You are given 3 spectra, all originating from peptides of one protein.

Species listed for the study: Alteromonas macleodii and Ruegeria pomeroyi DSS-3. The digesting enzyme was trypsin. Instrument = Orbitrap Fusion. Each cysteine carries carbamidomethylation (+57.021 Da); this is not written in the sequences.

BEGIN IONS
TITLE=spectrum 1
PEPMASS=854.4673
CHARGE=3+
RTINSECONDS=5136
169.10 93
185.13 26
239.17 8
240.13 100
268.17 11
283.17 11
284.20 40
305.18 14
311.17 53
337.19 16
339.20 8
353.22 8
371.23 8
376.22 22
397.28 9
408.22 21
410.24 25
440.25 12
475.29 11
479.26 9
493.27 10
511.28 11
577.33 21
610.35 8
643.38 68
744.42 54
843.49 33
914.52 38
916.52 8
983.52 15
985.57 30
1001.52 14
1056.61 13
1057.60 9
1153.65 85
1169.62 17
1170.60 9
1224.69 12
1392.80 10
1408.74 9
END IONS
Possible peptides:
1. LAVISGSASGASPAPAAPAAAVTPAVATGK	99%
What each peak is: 169.10 int PA | 185.13 b2 | 240.13 int APA | 268.17 int PAV | 284.20 b3 | 305.18 y3 | 311.17 int APAA | 337.19 int PAPA | 339.20 int PAVA | 371.23 int AVIS | 376.22 y4 | 397.28 b4 | 408.22 int PAPAA | 410.24 int PAAAV | 440.25 int PAVAT | 475.29 y5 | 479.26 int PAAPAA | 511.28 int PAAAVT | 577.33 y13^2 | 610.35 b7-H2O | 643.38 y7 | 744.42 y8 | 843.49 y9 | 914.52 y10 | 983.52 b12-H2O | 985.57 y11 | 1001.52 b12 | 1056.61 y12 | 1153.65 y13 | 1169.62 b14 | 1224.69 y14 | 1408.74 b17

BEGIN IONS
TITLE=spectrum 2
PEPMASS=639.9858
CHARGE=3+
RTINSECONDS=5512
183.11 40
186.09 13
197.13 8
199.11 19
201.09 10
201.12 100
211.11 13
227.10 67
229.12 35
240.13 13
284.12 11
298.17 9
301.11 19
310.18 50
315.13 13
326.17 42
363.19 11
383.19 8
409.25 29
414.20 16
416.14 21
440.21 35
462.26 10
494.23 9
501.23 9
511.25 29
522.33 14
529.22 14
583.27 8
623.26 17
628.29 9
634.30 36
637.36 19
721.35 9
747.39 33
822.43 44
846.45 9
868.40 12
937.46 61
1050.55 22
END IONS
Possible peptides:
1. EVPEVNAEIDGQDIVYK	99%
What each peak is: 186.09 int NA | 197.13 int VP | 199.11 int PE-CO | 201.09 int AE | 201.12 a2 | 211.11 b2-H2O | 227.10 int PE | 229.12 b2 | 298.17 a3 | 301.11 int DGQ | 310.18 y2 | 315.13 int NAE | 326.17 b3 | 409.25 y3 | 414.20 int EVNA | 416.14 int DGQD | 440.21 int PEVN | 511.25 int PEVNA | 522.33 y4 | 634.30 precursor-NH3^3 | 637.36 y5 | 721.35 b7-H2O | 822.43 y7 | 868.40 b8 | 937.46 y8 | 1050.55 y9

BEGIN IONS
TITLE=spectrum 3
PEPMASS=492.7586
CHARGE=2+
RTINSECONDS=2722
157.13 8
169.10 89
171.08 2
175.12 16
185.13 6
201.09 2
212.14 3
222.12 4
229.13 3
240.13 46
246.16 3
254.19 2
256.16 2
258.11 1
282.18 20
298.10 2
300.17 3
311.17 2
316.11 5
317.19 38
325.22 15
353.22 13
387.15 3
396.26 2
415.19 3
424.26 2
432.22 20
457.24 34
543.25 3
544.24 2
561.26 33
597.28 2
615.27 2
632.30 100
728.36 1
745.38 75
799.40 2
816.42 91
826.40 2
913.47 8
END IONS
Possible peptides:
1. APALAEDAAR	99%
What each peak is: 157.13 int AL-CO | 169.10 b2 | 175.12 y1 | 185.13 int AL | 201.09 int AE | 212.14 a3 | 222.12 b3-H2O | 229.13 y2-NH3 | 240.13 b3 | 246.16 y2 | 256.16 int ALA | 258.11 int DAA | 282.18 int PAL | 298.10 int AED-H2O | 300.17 y3-NH3 | 316.11 int AED | 317.19 y3 | 325.22 a4 | 353.22 b4 | 387.15 int AEDA | 396.26 a5 | 415.19 y4-NH3 | 424.26 b5 | 432.22 y4 | 457.24 y9^2 | 543.25 y5-H2O | 561.26 y5 | 615.27 y6-NH3 | 632.30 y6 | 728.36 y7-NH3 | 745.38 y7 | 816.42 y8 | 913.47 y9

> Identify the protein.
Dihydrolipoyllysine-residue succinyltransferase component of 2-oxoglutarate dehydrogenase complex (sucB, Q5LXC8, Ruegeria pomeroyi).

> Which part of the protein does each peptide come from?
LAVISGSASGASPAPAAPAAAVTPAVATGK (172-201), APALAEDAAR (263-272), EVPEVNAEIDGQDIVYK (345-361).

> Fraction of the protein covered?
Coverage: 57 of 502 residues, 11%.